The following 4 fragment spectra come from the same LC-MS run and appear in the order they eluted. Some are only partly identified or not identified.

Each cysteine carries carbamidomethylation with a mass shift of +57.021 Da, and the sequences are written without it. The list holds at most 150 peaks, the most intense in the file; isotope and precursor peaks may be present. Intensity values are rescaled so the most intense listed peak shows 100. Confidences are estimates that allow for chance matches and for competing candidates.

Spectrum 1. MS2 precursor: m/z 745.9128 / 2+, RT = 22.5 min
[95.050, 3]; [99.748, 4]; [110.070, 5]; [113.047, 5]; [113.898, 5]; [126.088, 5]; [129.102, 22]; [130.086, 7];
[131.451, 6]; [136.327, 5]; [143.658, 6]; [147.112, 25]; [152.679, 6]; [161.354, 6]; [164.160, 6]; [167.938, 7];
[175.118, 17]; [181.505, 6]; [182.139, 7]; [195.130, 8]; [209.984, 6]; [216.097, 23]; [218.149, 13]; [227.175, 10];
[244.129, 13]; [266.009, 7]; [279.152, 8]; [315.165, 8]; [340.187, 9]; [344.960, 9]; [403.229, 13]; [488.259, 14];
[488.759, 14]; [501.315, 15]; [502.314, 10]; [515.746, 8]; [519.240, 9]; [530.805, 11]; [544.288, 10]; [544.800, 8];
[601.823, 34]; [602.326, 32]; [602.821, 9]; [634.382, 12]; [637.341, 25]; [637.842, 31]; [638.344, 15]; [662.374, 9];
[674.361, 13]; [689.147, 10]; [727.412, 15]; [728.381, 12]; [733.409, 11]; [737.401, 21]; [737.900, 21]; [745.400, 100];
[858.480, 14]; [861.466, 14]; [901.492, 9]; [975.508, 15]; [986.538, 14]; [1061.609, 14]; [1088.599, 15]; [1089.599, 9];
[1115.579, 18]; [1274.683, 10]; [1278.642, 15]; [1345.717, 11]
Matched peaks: no assignments
Peptide: unassigned

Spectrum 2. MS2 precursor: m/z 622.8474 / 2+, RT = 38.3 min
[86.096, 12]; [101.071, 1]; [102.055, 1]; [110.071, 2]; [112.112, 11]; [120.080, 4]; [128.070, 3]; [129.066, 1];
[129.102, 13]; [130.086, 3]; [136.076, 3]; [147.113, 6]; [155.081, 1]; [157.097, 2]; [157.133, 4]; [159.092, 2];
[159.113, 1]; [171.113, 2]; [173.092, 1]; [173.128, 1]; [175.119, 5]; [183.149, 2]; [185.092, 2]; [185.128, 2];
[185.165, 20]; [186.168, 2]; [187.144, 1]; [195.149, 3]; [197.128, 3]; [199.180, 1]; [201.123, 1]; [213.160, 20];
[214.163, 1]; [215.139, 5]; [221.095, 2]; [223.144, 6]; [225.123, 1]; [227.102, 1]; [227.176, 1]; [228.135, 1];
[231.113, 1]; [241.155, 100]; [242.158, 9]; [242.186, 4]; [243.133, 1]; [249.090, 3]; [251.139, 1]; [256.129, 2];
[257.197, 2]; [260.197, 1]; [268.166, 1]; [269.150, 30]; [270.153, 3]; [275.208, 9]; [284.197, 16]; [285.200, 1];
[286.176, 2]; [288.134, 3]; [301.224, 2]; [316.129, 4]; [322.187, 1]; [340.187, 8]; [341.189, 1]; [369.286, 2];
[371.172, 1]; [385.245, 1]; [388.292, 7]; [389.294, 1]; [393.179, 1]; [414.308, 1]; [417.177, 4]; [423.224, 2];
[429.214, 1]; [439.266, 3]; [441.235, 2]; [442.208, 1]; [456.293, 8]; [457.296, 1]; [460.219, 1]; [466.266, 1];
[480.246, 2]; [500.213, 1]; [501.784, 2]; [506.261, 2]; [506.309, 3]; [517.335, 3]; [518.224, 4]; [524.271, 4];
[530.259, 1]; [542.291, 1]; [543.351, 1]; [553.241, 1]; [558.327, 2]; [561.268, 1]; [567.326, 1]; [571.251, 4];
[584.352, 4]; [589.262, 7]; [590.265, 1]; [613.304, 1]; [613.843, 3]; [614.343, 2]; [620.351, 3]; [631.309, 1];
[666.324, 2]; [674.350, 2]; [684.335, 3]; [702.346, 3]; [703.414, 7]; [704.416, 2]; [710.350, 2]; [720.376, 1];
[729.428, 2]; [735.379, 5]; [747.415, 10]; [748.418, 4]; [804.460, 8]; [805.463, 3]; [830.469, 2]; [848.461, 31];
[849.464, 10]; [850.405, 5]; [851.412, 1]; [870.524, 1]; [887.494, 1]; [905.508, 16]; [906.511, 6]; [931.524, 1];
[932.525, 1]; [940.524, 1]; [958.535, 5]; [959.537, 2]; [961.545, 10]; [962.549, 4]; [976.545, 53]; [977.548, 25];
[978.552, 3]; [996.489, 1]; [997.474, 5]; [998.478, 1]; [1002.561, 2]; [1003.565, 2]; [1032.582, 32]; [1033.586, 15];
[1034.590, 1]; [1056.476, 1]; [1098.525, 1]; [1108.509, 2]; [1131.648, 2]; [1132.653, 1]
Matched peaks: no assignments
Peptide: not identified

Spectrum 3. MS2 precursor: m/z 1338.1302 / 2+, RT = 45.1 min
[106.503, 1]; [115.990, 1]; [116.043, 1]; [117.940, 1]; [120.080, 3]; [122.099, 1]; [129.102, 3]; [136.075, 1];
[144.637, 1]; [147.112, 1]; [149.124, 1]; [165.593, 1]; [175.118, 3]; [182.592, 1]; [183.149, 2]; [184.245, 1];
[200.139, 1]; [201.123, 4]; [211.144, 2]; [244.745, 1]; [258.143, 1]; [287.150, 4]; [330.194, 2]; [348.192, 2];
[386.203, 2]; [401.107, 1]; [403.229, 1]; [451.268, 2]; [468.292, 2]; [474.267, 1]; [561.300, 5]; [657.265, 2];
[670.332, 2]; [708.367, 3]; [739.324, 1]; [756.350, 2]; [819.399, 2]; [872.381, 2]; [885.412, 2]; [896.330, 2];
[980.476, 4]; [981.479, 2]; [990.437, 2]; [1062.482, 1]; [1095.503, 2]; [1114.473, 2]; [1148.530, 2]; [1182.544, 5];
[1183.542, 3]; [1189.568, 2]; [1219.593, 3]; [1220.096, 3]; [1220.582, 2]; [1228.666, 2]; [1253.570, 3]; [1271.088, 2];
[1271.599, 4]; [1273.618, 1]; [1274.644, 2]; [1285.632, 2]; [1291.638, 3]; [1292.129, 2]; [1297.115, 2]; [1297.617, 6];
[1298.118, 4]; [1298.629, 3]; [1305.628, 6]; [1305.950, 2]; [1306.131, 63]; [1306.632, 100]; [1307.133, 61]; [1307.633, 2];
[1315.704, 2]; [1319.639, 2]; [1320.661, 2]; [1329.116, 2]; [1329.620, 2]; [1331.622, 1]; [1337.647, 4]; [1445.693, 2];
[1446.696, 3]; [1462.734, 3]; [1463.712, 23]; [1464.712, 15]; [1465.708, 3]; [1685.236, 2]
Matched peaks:
- 1306.63: prec-64^2 M+1
- 1306.13: prec-64^2
- 1307.13: prec-64^2 M+2
- 1463.71: y14
- 1464.71: y14 M+1
- 1182.54: y11
- 561.30: y5
- 980.48: y9
- 201.12: b2
- 1465.71: y14 M+2
- 129.10: y1-18
- 708.37: y6
- 1446.70: y14-17
- 1253.57: y12
- 120.08: immonium F
- 1183.54: y11 M+1
- 981.48: y9 M+1
- 1329.62: prec-18^2 M+1
- 1329.12: prec-18^2
- 386.20: y3-17
- 1148.53: b11-64
- 1095.50: y10
- 819.40: y7-17
- 1307.63: prec-64^2 M+3
- 1445.69: y14-18
- 348.19: b3
- 258.14: y2-17
- 474.27: y4
- 147.11: y1
- 403.23: y3
Peptide: TVFFDNM(ox)GNAVPLASN(deam)GSQFSAQQK
Match confidence: 90%
Residues the ladder does not order: T1-V2, F4-V11, P12-L13, G17-Q19

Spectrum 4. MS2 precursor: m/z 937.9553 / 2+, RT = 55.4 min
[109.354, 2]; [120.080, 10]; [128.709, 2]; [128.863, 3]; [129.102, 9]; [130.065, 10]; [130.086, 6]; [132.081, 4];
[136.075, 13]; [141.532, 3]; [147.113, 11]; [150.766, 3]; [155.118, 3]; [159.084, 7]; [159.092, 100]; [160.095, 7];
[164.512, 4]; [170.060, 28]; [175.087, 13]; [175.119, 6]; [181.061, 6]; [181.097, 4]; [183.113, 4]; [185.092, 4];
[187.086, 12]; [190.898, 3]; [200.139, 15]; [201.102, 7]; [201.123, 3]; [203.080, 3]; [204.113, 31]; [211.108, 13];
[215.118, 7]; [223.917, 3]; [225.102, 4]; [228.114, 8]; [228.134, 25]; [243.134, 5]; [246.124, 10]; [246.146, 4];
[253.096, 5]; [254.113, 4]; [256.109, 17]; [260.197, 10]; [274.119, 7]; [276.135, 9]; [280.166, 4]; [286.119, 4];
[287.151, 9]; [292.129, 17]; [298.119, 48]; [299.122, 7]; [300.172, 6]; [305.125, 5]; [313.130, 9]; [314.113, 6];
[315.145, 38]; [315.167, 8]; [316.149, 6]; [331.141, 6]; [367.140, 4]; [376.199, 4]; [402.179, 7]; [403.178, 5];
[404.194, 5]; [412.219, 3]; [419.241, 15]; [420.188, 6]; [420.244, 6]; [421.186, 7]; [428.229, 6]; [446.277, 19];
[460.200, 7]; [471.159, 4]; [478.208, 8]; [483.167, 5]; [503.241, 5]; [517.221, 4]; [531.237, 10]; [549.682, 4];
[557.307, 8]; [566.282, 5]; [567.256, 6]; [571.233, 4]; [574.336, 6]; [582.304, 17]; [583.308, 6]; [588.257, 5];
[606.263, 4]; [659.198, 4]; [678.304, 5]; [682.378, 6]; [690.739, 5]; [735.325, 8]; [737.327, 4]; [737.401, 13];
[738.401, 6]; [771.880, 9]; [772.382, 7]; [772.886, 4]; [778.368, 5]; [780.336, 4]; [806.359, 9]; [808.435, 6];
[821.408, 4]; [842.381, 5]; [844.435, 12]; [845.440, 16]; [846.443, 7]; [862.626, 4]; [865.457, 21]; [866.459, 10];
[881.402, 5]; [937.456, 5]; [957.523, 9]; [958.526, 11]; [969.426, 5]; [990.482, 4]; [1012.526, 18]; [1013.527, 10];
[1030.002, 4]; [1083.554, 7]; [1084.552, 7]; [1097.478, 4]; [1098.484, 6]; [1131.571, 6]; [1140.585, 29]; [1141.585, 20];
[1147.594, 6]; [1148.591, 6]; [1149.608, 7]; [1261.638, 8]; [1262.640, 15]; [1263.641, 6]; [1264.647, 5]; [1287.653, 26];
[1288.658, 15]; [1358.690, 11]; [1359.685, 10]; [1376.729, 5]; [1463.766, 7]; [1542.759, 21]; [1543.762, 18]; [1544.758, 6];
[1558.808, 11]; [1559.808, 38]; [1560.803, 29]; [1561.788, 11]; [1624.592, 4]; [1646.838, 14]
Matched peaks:
- 159.09: immonium W
- 298.12: b2-17
- 315.15: b2
- 1140.59: y10
- 1287.65: y11
- 865.46: y7
- 1141.59: y10 M+1
- 446.28: y3
- 1012.53: y8
- 292.13: GAY internal
- 1288.66: y11 M+1
- 737.40: y5
- 136.08: immonium Y
- 1358.69: y12
- 147.11: y1
- 120.08: immonium F
- 260.20: y2
- 1013.53: y8 M+1
- 866.46: y7 M+1
- 1359.69: y12 M+1
- 276.14: AFG internal
- 129.10: y1-18
- 287.15: a2
- 557.31: y4-17
- 735.33: b5
- 478.21: YQW internal
- 160.10: immonium W M+1
- 299.12: b2-17 M+1
- 1083.55: y9
- 421.19: W(ox)AF internal
- 1084.55: y9 M+1
- 402.18: QW(ox)A internal
- 808.44: y6
- 316.15: b2 M+1
- 130.09: y1-17
- 428.23: QWL internal
- 738.40: y5 M+1
- 574.34: y4
- 420.19: GAYQ internal
- 588.26: b4
- 571.23: b4-17
- 517.22: b3
Peptide: WQW(ox)AFGAFGAYQWLK
Match confidence: 75%

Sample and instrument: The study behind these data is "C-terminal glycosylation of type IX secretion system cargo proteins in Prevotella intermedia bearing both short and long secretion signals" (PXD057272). The sample was sourced from Prevotella intermedia ATCC 25611 = DSM 20706. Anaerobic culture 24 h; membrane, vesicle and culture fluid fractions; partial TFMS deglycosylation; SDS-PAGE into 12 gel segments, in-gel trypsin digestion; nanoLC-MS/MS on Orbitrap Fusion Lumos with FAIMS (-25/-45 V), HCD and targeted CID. Sample conditions: strain: ATCC 25611; medium: brain-heart infusion and tryptic soy broth with hemin, vitamin K and cysteine; time: 24 h growth. The proteins had been digested by trypsin. Instrument of acquisition: Orbitrap Fusion Lumos.